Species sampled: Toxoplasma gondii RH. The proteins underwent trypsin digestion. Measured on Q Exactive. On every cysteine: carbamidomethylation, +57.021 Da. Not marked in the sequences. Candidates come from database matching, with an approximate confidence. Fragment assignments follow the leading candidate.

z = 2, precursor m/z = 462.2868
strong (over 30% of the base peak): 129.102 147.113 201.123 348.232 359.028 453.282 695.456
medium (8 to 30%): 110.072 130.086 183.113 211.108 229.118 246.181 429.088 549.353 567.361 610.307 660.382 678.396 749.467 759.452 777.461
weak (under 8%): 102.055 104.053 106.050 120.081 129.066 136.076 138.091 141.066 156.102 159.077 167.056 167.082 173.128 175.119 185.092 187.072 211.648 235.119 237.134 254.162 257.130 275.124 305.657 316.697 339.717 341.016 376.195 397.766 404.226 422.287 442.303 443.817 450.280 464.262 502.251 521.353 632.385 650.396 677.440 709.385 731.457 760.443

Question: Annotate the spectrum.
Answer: 147.113 -> y(1) +K; 246.181 -> y(2) +V; 442.303 -> y(4) +PV; 695.456 -> y(6) +PR; 348.232 -> y(6)++; 397.766 -> y(7)++ +V; 229.118 -> b(2) +EV; 678.396 -> b(6); 777.461 -> b(7) +V; 129.102 -> y(1)-H2O; 130.086 -> y(1)-NH3; 339.717 -> y(6)-NH3++; 211.108 -> b(2)-H2O; 464.262 -> b(4)-H2O; 660.382 -> b(6)-H2O; 759.452 -> b(7)-H2O; 102.055 -> a(1); 201.123 -> a(2); 650.396 -> a(6); 749.467 -> a(7); 453.282 -> p-H2O++; 254.162 -> internal PR; 450.280 -> internal VPRP; 549.353 -> internal PRPVV

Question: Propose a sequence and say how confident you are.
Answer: EVPRPVVK
Reliability: fairly confident, 95%
Alternative assignments: none

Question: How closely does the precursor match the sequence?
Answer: The deviation from the calculated m/z of 462.2873 is -1.0 ppm.

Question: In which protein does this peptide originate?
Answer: Alveolin domain containing intermediate filament IMC6 (BN1205_087265, A0A0F7UR59), residues 213 to 220.

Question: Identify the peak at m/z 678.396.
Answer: The annotation at m/z 678.396 is b(6), which stands for the first 6 residues (EVPRPV), charge 1+.